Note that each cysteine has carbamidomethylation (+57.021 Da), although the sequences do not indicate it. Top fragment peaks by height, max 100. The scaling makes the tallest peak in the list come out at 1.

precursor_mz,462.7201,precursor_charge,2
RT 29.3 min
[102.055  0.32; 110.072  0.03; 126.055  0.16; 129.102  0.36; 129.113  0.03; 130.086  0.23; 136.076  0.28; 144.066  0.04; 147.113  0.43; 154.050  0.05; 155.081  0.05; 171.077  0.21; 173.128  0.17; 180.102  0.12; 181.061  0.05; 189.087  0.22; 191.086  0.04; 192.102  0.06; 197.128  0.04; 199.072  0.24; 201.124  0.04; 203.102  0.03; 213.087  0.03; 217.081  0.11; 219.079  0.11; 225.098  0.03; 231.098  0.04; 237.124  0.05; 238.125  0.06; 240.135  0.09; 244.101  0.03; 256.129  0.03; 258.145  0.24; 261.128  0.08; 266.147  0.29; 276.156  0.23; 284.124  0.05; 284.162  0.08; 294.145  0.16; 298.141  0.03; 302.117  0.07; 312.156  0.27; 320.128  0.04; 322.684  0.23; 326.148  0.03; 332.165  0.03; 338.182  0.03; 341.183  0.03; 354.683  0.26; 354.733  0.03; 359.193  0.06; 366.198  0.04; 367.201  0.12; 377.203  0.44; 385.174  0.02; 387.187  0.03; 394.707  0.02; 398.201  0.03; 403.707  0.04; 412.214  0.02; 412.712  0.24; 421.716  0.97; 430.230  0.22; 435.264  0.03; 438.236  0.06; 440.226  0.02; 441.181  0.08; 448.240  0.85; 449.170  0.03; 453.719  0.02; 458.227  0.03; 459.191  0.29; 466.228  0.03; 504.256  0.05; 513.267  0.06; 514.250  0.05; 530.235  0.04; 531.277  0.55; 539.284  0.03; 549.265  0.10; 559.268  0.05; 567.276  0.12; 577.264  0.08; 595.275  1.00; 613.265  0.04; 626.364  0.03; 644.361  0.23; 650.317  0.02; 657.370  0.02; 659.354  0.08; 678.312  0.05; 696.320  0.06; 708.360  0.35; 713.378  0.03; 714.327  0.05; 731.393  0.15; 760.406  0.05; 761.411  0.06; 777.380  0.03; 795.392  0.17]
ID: ESLM(ox)ATEK (prob. 0.99)
Modified residues: oxidation on M4
Molecular formula: C37H65N9O16S
Precursor mass error: -1.5 ppm
Backbone bonds with an ion: 7 of 7
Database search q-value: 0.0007
Protein match: Cytochrome c oxidase subunit 13, mitochondrial (COX13, P32799)
Residues: 35-42
Fragment matches:
y5	595.28
y4	448.24
y5-CH4SO	531.28
y3	377.20
y1	147.11
y1-H2O	129.10
y6	708.36
a1	102.06
b4-H2O	459.19
b3-H2O	312.16
y6++	354.68
b2-H2O	199.07
y2-H2O	258.15
y6-CH4SO	644.36
y1-NH3	130.09
y2	276.16
y6-CH4SO++	322.68
y4-H2O	430.23
a2	189.09
y7	795.39
internal SL-CO	173.13
y7-CH4SO	731.39
b2	217.08
internal M(ox)A	219.08
y5-H2O	577.26
internal LM(ox)	261.13
internal M(ox)AT-H2O	302.12
y3-H2O	359.19
b7-CH4SO	714.33
internal M(ox)AT	320.13
internal TE	231.10
internal M(ox)A-CO	191.09
y7-CH4SO++	366.20
internal SL	201.12
y5++	298.14
internal M(ox)ATE	449.17
internal LM(ox)A	332.17
internal TE-H2O	213.09
y7-H2O	777.38
y7++	398.20
internal TE-CO	203.10
prec-H2O++	453.72

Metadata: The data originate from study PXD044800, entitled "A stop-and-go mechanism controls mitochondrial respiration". Taxonomy: Saccharomyces cerevisiae. Conditions of this sample: material: mitochondria. Peptides were produced with trypsin as the protease. For these measurements the instrument was Orbitrap Exploris 480.